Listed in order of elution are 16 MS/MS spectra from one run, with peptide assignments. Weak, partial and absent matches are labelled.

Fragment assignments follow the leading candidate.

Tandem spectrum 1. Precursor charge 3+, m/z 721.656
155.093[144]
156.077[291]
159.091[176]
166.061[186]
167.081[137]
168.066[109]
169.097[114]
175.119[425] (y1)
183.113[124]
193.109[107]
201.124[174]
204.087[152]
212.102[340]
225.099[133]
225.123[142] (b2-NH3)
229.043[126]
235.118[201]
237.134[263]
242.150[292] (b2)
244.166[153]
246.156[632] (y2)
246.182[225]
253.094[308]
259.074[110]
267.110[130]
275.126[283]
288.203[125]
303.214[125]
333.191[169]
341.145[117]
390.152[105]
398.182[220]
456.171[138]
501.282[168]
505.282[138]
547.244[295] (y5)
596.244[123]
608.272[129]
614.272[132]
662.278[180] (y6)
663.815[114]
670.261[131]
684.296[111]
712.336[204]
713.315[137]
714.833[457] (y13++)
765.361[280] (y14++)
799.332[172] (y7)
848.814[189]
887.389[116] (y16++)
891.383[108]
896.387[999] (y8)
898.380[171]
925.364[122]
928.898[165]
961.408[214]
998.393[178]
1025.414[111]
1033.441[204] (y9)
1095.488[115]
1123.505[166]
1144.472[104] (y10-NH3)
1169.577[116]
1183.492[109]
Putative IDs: {"IQM(+15.99)EDTPAVQHPHDGEDAR at M+1": "99%"}
Mods: oxidation on M3
Cleavages seen: 11 of 18

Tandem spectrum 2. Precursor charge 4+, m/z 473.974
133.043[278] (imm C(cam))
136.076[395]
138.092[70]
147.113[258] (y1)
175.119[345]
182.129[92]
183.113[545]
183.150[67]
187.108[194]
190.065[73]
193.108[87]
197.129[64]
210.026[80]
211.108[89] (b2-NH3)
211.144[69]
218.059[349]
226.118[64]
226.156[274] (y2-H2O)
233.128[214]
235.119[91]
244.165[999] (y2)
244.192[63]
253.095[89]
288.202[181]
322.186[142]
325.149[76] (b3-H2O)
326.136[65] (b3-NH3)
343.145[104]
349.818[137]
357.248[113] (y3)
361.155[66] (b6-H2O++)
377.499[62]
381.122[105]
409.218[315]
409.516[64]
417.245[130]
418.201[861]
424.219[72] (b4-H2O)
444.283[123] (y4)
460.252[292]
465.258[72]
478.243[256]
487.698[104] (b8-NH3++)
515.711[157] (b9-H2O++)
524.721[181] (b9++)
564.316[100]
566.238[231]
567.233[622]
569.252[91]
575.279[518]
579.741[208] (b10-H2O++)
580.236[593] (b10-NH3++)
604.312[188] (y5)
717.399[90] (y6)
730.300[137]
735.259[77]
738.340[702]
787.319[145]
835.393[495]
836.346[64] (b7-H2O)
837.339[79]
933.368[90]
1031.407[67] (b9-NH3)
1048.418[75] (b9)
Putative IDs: {"QVDVC(+57.02)HDHGQIC(+57.02)SLPK": "90%"}
Mods: carbamidomethylation on C5 and carbamidomethylation on C12
Cleavages seen: 7 of 15

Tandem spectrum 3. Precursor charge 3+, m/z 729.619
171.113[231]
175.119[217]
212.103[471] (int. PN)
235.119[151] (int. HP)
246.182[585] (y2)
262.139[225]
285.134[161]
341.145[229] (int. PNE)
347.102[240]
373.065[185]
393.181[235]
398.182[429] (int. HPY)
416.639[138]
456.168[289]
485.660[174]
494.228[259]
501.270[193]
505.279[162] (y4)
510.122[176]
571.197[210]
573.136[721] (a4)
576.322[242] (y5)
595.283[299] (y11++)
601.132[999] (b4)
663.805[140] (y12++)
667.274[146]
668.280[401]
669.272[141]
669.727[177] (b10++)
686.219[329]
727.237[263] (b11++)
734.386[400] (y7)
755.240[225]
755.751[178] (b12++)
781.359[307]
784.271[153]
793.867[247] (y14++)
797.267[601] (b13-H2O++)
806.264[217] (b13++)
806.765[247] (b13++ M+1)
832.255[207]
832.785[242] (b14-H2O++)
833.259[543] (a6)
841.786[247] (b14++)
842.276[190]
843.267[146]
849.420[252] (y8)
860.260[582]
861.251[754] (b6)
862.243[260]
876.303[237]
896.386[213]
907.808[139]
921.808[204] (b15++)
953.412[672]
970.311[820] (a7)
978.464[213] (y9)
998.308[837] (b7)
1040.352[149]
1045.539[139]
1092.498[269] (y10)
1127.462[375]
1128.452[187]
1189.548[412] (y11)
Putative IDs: {"C(+39.99)C(+57.02)C(+57.02)HPYHPNEDGTAC(+57.02)VVK": "75%"}

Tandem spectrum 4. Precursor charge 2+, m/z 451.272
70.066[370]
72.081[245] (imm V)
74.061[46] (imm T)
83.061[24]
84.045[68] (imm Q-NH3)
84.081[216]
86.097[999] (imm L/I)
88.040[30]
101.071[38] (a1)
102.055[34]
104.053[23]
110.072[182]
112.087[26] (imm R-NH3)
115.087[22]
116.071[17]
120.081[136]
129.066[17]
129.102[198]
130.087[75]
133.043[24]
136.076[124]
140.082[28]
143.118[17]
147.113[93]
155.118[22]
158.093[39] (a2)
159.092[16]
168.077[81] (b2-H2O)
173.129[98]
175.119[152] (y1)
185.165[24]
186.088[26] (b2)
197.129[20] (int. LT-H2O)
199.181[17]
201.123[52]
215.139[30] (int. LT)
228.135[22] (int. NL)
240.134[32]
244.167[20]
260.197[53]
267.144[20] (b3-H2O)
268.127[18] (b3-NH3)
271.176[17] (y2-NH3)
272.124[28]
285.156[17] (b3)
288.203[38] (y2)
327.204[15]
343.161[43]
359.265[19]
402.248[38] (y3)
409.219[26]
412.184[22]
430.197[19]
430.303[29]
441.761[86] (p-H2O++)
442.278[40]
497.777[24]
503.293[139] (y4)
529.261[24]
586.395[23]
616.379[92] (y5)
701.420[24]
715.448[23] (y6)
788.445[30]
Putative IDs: {"QGVLTNLR at M+1": "99%"}
Mods: none
Cleavages seen: 6 of 7

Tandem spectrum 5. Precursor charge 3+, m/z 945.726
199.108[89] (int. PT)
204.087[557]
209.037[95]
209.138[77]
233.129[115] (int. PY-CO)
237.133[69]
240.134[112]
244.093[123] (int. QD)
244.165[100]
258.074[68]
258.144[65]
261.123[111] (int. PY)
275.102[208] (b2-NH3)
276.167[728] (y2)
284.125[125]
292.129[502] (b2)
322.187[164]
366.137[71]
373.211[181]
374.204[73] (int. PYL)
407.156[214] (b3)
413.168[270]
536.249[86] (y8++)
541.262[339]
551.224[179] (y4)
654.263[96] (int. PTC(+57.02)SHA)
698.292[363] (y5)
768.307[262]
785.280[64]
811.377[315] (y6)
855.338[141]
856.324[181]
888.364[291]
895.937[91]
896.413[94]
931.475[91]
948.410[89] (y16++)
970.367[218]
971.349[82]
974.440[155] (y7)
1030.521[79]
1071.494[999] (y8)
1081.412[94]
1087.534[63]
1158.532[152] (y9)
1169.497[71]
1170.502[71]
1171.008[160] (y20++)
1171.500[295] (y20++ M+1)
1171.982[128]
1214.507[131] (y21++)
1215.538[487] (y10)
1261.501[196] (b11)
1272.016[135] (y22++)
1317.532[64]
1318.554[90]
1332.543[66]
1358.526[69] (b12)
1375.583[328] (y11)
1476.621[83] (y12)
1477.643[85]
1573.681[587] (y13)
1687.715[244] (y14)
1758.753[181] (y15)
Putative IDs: {"YQDSPTC(+57.02)SHANPTC(+57.02)GSPYLFC(+57.02)DTR at M+1": "99%"}
Mods: carbamidomethylation on C7, carbamidomethylation on C14 and carbamidomethylation on C21
Cleavages seen: 17 of 23
Source protein: Tyrosinase copper-binding domain-containing protein (M513_03173, A0A085N949)
Location: 410-433
Taxon: Trichuris suis

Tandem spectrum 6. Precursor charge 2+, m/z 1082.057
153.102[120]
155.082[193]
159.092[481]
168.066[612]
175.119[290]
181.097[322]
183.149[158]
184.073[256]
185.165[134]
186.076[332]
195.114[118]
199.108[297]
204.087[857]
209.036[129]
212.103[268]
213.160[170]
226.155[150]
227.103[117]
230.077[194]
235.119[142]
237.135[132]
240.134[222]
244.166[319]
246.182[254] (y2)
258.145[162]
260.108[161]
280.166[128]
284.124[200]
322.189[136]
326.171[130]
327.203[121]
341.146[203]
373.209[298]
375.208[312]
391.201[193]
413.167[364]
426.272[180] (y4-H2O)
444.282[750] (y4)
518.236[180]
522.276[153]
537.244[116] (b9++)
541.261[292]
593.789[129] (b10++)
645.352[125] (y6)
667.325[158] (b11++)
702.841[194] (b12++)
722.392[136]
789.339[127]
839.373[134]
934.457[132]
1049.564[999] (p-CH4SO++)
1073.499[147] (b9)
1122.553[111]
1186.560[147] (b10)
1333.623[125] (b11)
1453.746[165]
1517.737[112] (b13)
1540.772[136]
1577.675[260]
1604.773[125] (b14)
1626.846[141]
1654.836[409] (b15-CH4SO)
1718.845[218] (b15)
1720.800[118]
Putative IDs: {"MAQM(+15.99)NDRPIIFALSNPTVK at M+1": "60%", "M(+15.99)AQMNDRPIIFALSNPTVK at M+1": "15%"}

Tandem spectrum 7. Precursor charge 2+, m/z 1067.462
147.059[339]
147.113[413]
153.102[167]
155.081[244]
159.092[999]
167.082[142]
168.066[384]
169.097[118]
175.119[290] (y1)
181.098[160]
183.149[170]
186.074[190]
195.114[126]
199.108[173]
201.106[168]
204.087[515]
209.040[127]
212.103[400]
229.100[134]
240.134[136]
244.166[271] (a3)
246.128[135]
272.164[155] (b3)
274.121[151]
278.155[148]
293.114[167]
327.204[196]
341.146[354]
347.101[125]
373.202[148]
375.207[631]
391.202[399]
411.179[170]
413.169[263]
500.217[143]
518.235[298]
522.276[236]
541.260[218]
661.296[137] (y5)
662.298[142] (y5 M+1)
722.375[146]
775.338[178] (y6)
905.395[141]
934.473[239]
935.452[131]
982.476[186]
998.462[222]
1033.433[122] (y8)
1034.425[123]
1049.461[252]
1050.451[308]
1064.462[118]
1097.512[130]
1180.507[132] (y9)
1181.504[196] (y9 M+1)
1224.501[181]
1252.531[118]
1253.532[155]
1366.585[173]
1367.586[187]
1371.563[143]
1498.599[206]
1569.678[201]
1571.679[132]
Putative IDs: {"TGLYEAMN(+0.98)AFEENPEEMR at M+2": "35%", "TGLYEAMNAFEENPEEMR at M+3": "25%"}

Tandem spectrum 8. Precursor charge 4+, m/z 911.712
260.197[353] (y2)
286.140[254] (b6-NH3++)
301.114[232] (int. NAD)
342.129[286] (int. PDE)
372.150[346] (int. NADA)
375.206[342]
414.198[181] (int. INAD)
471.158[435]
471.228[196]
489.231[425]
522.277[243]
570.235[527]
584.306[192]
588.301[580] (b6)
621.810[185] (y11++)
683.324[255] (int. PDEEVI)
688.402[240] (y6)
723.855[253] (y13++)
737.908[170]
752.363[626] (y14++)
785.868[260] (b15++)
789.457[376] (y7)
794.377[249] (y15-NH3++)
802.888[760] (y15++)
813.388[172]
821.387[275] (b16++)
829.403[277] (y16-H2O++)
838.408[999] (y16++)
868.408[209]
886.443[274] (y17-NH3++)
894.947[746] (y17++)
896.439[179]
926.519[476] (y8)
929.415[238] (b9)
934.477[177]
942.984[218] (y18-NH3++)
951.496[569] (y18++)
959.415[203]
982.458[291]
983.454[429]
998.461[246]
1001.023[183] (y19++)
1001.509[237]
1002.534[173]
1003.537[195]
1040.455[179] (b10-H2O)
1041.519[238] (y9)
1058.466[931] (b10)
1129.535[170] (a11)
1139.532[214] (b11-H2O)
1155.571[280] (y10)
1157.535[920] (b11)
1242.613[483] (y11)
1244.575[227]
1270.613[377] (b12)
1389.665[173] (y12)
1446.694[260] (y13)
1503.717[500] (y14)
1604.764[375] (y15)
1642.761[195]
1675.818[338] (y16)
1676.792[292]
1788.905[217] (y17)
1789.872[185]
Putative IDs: {"VKSDSAPDEEVINADAVILATGGFSNDHTNNSLLK at M+2": "99%"}
Mods: none
Cleavages seen: 21 of 34
Source protein: fumarate reductase (NADH) (M513_05825, A0A085NAE4)
Location: 208-242
Taxon: Trichuris suis

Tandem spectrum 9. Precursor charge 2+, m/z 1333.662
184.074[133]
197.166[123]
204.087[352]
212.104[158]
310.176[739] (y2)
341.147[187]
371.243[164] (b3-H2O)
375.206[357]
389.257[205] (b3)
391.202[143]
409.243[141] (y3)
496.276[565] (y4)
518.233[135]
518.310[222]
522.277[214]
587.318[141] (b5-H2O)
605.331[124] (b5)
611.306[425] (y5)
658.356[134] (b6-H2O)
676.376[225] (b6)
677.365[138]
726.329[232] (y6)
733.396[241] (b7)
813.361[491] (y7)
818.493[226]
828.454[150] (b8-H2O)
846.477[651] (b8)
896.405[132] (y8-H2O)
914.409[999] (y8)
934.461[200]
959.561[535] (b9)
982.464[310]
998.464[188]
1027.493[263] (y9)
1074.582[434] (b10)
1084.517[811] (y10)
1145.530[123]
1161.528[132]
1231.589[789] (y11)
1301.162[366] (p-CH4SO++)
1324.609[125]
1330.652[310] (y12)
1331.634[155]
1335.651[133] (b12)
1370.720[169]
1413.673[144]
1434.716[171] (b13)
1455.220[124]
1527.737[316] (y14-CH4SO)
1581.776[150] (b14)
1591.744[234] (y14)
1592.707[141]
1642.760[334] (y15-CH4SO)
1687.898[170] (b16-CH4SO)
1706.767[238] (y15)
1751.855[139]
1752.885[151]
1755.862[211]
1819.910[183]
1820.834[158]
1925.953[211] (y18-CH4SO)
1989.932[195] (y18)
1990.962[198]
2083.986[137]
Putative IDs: {"KFLESAGLIDNM(+15.99)VFGITSDDSVYK at M+1": "99%"}
Mods: oxidation on M12
Cleavages seen: 18 of 23
Source protein: Protein disulfide-isomerase (M513_06612, A0A085N2H7)
Location: 167-190
Taxon: Trichuris suis

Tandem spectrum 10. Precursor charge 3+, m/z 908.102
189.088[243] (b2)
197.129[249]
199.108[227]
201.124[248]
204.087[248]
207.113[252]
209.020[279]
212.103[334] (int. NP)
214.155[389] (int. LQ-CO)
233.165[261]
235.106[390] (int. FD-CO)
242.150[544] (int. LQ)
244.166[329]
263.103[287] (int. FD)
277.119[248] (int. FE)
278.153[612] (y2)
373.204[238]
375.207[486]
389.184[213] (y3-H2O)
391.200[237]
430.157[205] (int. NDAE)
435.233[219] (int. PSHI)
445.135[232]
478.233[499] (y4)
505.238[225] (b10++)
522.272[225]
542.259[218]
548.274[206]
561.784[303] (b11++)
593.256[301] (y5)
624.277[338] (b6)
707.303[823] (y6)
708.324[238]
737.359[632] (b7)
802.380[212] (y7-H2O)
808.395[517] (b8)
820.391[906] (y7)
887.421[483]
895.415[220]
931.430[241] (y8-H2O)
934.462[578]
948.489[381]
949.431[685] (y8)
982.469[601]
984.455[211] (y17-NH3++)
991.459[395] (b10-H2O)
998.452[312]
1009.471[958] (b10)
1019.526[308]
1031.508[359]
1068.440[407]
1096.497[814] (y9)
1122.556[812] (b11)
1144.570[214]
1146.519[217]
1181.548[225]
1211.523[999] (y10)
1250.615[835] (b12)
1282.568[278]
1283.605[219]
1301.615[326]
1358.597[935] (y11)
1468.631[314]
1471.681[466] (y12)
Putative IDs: {"STNPSHIASNLQLFDFELNDAEMK at M+1": "99%"}
Mods: none
Cleavages seen: 16 of 23
Source protein: NADP-dependent oxidoreductase domain-containing protein (M513_01386, A0A085MKH0)
Location: 849-872
Taxon: Trichuris suis

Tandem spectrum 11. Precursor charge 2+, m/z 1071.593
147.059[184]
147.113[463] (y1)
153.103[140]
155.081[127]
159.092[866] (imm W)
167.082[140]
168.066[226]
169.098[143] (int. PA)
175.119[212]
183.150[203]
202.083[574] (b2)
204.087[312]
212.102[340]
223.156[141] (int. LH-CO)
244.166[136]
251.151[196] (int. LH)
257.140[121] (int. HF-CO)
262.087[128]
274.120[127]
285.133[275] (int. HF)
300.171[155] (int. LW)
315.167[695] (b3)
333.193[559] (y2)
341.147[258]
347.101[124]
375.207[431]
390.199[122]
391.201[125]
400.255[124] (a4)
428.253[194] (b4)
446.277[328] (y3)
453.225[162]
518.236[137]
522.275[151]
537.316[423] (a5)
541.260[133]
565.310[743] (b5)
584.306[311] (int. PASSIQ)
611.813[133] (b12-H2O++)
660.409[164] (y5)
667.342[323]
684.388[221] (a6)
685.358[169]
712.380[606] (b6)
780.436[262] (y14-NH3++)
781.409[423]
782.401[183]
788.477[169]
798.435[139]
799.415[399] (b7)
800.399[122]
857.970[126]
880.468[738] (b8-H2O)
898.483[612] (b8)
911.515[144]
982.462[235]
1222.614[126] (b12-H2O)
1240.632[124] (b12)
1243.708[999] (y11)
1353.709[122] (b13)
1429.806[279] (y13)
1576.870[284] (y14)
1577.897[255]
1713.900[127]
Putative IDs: {"SNILHFSVPASSIQTILWK at M+1": "99%"}
Mods: none
Cleavages seen: 13 of 18

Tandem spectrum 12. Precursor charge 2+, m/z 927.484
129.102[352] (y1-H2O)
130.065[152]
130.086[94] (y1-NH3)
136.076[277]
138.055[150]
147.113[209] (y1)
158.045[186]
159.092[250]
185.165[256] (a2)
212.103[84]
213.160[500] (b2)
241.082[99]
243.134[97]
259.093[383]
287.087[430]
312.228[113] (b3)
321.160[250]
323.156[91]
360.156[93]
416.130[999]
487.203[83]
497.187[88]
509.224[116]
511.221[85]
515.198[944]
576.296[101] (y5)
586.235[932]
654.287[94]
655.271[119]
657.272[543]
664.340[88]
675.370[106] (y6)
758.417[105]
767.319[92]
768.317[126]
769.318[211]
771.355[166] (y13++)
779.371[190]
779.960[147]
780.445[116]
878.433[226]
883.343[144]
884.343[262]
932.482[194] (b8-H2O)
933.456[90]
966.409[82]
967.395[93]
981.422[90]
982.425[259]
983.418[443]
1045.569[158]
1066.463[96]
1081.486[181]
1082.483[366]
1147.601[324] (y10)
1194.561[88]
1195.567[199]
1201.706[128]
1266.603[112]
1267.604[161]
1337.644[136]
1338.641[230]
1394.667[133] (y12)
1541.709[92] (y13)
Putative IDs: {"IVVFSC(+57.02)PFDIVQAETK at M+1": "80%"}

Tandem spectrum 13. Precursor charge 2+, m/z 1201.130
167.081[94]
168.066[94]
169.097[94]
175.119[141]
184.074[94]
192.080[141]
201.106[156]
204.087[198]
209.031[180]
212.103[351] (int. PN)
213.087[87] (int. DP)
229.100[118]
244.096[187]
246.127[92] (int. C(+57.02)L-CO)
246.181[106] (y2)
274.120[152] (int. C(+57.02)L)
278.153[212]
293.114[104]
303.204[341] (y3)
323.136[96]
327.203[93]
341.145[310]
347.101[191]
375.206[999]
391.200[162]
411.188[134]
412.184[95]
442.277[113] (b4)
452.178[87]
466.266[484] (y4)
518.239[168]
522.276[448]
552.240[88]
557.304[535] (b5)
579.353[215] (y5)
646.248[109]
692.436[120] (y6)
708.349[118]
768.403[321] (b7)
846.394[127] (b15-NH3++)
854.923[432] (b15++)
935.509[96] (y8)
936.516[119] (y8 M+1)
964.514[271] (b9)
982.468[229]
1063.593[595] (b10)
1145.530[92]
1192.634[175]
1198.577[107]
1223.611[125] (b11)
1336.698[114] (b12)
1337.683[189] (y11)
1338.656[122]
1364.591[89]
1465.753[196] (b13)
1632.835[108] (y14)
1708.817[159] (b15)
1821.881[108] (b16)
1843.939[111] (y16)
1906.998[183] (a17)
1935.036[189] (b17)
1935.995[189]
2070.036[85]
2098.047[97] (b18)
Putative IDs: {"TAIRDPNPVVC(+57.02)LENELLYGVK at M+1": "99%"}
Mods: carbamidomethylation on C11
Cleavages seen: 13 of 20

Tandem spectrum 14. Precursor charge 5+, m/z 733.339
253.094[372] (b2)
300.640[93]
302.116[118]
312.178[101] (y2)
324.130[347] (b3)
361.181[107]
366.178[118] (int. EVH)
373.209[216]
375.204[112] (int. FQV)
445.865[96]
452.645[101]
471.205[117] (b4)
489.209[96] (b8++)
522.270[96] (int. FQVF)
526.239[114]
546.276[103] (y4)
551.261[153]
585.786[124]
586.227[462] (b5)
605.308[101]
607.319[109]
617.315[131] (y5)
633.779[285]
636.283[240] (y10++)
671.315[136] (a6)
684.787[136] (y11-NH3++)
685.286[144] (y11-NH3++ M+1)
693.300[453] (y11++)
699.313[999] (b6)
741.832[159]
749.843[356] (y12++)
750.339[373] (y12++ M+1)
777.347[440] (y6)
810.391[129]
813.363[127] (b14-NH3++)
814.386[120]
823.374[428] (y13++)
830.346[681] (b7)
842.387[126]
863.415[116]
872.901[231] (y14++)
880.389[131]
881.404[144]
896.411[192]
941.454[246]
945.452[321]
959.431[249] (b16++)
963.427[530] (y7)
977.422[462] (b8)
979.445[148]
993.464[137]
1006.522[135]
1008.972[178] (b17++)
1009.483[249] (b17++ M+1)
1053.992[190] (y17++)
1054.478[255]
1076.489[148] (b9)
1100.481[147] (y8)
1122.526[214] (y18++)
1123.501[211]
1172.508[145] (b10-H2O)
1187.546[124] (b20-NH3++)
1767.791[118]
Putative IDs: {"DHAFDLMFVNEVHSFQVFINGNHWC(+57.02)AYAHR at M+1": "99%"}
Mods: carbamidomethylation on C25
Cleavages seen: 21 of 29
Source protein: Galectin (M513_04814, A0A085MAM6)
Location: 255-284
Taxon: Trichuris suis

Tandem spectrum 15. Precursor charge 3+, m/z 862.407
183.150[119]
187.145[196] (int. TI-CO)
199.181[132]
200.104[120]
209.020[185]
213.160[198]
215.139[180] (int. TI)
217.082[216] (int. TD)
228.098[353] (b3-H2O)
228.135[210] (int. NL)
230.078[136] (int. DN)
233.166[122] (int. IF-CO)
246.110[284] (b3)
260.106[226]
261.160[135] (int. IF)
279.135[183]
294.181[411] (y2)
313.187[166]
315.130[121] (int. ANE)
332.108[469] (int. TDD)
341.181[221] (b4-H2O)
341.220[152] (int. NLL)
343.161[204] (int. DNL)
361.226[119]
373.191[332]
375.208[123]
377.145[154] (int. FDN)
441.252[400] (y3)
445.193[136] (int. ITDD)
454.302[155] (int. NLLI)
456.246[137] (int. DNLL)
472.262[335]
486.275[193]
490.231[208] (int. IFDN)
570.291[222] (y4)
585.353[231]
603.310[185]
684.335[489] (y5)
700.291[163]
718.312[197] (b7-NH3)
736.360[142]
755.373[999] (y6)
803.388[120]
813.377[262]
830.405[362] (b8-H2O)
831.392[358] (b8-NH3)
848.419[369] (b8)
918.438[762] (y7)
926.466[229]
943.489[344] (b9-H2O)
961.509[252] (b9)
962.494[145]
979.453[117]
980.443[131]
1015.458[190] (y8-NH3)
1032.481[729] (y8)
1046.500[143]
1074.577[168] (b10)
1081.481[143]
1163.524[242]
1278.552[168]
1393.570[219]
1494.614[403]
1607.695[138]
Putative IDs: {"SGTIFDNLLITDDM(+15.99)NYANEFFK at M+1": "99%"}
Mods: oxidation on M14
Cleavages seen: 11 of 21
Source protein: Calreticulin (M513_04102, A0A085NG03)
Location: 327-348
Taxon: Trichuris suis

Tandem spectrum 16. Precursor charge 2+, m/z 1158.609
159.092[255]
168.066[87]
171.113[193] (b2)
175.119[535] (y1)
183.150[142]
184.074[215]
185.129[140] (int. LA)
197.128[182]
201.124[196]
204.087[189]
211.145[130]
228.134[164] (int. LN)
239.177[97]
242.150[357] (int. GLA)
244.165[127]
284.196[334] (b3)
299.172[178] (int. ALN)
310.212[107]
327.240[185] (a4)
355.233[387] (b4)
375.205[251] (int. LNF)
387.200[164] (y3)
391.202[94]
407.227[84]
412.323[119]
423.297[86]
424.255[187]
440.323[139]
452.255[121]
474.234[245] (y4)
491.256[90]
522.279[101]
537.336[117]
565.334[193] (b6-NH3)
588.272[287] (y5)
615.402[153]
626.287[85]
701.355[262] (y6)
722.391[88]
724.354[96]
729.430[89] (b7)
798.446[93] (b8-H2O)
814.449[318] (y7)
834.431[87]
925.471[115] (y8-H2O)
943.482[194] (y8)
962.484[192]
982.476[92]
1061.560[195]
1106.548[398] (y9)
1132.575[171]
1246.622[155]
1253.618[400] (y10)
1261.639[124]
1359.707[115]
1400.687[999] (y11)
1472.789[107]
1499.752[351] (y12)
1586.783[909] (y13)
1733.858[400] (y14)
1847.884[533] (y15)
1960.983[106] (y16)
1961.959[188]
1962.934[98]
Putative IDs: {"LGLALNFSVFFYEILNSPDR at M+1": "99%"}
Mods: none
Cleavages seen: 17 of 19
Source protein: Uncharacterized protein (M514_22610, A0A085N6Y4)
Location: 169-188
Taxon: Trichuris suis

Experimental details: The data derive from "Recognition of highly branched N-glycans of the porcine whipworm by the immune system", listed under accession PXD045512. The specimen is from Trichuris suis. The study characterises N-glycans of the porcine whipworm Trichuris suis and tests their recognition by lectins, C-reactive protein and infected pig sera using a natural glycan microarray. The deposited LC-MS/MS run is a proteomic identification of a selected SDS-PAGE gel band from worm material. Protein digestion was performed with trypsin. Run on Q Exactive.